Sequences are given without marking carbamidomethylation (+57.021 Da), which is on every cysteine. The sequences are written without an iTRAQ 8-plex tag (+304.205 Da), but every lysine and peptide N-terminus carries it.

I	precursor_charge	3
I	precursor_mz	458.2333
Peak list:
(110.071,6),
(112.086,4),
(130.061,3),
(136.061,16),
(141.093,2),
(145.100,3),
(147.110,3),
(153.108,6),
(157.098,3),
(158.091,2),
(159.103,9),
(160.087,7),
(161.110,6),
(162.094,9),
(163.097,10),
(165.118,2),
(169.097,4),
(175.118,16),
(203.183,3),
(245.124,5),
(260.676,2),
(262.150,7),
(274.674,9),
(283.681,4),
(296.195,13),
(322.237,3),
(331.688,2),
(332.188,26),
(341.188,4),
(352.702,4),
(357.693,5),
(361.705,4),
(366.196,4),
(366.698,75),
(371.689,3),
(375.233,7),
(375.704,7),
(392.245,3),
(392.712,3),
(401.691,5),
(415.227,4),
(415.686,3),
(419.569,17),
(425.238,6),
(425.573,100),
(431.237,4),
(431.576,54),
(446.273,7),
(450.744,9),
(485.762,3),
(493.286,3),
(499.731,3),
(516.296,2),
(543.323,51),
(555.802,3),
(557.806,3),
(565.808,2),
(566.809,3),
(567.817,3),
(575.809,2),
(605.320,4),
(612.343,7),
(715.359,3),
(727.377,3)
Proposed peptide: SRDS(+79.97)PAISR (99%)
Mods: phosphorylation on S4
Molecular formula: C46[13C]7H94N18[15N]O21P
Error: -2.5 ppm
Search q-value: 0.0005
From protein: Nuclear pore complex protein Nup153 (PHATRDRAFT_43752, B7FTC3)
Position in protein: 1973-1981
Protein's organism: Phaeodactylum tricornutum
Measured neutral mass: 1371.678 Da
Residues the ladder does not order: none
Peak labels: 112.086 is immonium R-17 | 158.091 is y1-17 | 169.097 is int(PA) | 175.118 is y1 | 245.124 is y2-17 | 262.150 is y2 | 274.674 is b2^2 | 332.188 is b3^2 | 366.698 is b4-98^2 | 375.233 is y3 | 392.245 is b1 | 415.227 is b5-98^2 | 415.686 is b4^2 | 425.573 is prec-98^3 | 446.273 is y4 | 450.744 is b6-98^2 | 499.731 is b6^2 | 543.323 is y5 | 612.343 is y6-98 | 727.377 is y7-98

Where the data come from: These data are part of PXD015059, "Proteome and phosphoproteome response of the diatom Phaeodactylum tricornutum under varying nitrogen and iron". Sample species: Phaeodactylum tricornutum. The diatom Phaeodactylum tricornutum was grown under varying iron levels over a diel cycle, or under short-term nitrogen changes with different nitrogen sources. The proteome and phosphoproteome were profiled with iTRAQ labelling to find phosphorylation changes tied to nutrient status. Sample details: material: cells. Proteolysis was carried out with trypsin. Run on LTQ Orbitrap Velos.